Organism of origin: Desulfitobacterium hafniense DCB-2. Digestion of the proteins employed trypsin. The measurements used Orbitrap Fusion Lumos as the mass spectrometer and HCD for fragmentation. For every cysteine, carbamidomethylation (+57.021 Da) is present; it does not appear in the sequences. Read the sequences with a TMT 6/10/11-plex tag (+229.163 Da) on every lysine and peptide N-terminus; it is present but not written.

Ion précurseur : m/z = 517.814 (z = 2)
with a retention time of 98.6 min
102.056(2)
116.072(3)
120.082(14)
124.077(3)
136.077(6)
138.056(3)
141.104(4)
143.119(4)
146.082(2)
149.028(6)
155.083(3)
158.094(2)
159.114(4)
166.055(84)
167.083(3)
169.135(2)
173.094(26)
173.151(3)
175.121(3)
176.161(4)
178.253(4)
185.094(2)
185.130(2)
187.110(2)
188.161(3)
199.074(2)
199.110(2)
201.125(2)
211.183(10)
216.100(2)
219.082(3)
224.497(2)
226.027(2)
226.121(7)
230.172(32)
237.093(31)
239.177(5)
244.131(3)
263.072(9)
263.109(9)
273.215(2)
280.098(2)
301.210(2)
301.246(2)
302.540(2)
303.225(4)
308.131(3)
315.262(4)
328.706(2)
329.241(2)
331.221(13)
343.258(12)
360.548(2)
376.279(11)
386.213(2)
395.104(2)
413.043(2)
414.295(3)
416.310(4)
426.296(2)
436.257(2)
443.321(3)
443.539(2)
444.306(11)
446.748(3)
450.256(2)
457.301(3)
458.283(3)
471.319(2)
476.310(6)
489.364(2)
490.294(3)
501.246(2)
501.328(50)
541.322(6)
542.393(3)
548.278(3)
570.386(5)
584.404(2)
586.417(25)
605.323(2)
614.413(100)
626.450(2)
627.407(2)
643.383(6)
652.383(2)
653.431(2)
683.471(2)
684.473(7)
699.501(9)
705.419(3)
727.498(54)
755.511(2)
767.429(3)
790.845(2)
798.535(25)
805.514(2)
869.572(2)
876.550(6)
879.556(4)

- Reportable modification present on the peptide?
  Modified: yes (oxidation on M8).

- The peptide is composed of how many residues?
  Residues: 8.

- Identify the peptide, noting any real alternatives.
  TIGLLAAM(+15.99) [99%]

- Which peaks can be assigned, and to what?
  614.41	b4
166.06	y1
727.50	b5
501.33	b3
230.17	intact tag
237.09	y2
173.09	y2-CH4SO
586.42	a4
798.54	b6
331.22	b1
444.31	b2
699.50	a5
303.23	a1
416.31	a2
244.13	y3-CH4SO
308.13	y3
219.08	y2-H2O
426.30	b2-H2O
185.13	internal-LA
869.57	b7
102.06	y1-CH4SO

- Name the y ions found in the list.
  y1, y2 and y3.